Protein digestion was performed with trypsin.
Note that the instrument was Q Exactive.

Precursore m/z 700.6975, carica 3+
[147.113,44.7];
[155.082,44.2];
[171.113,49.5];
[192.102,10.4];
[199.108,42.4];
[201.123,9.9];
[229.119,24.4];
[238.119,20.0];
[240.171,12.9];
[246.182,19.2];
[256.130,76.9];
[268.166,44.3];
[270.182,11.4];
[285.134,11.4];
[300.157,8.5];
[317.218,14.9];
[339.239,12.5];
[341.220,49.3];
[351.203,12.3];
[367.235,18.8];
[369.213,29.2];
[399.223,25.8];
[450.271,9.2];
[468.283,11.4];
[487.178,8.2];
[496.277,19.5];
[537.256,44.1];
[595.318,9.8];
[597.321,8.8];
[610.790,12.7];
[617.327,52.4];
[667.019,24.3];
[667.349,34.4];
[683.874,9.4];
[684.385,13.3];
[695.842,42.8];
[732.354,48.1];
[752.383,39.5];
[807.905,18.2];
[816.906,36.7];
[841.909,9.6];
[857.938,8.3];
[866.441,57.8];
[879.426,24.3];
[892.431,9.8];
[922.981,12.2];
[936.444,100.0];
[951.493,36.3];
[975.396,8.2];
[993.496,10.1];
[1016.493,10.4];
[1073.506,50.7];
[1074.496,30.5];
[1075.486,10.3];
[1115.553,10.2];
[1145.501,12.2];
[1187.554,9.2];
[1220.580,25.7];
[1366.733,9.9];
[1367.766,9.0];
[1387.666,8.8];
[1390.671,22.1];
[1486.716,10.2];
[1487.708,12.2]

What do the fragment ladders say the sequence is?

At charge 3+, a precursor m/z of 700.6975 gives a neutral mass of 2099.071 Da.

y ions in order from the C-terminus, measured from water plus a proton (19.018):
y1 147.113: +128.095 = K
y2 246.182: +99.069 = V
y3 317.218: +71.036 = A
y ion 617.327: +300.109 = possibly H + Y, or N + W (order not shown)
y ion 732.354: +115.027 = maybe D
y ion 879.426: +147.072 = F
y ion 936.444: +57.018 = G
y ion 1073.506: +137.062 = H
y ion 1220.580: +147.074 = F
y ion 1390.671: +170.091 = possibly A + V, or G + L/I (order not shown)
Last y ion to whole peptide (MH+): 709.41 = a gap, left open

From the N-terminus, the b series, with one proton (1.007) as its origin:
b2 199.108: +198.101 = possibly P + T (order not shown)
b3 256.130: +57.022 = G
b4 369.213: +113.083 = L/I
b5 468.283: +99.070 = V
b6 597.321: +129.038 = E

Across the two ladders, b 597.321 to the complement of y 1390.671: 113.09 = L/I

Together the steps give <198.101>GLVEL<170.091>FHGF<115.027><300.109>AVK, with each open stretch written as its mass. L is written for L/I.

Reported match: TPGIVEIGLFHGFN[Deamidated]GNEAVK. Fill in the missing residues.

198.101 Da is TP, whose residues add up to 198.100.
170.091 Da is GL, whose residues add up to 170.106.
115.027 Da is N[Deamidated], whose residues add up to 115.027.
300.109 Da is GNE, whose residues add up to 300.107.
Total: 2099.069 Da calculated, 2099.071 Da from the precursor.

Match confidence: 99%
Labelled peaks:
* 147.113 = y1
* 246.182 = y2
* 317.218 = y3
* 617.327 = y6
* 732.354 = y7
* 879.426 = y8
* 936.444 = y9
* 1073.506 = y10
* 537.256 = y10^2
* 1220.580 = y11
* 610.790 = y11^2
* 1390.671 = y13
* 695.842 = y13^2
* 752.383 = y14^2
* 816.906 = y15^2
* 866.441 = y16^2
* 922.981 = y17^2
* 951.493 = y18^2
* 667.019 = y19^3
* 199.108 = b2
* 256.130 = b3
* 369.213 = b4
* 468.283 = b5
* 597.321 = b6
* 892.431 = b17^2
* 807.905 = y15-18^2
* 238.119 = b3-18
* 351.203 = b4-18
* 450.271 = b5-18
* 171.113 = a2
* 341.220 = a4
* 155.082 = internal PG
* 201.123 = internal VE-28
* 229.119 = internal VE
* 268.166 = internal PGI
* 270.182 = internal GIV
* 285.134 = internal FH
* 300.157 = internal EIG
* 367.235 = internal PGIV
* 399.223 = internal GIVE
* 496.277 = internal PGIVE
* 667.349 = y19^3 M+1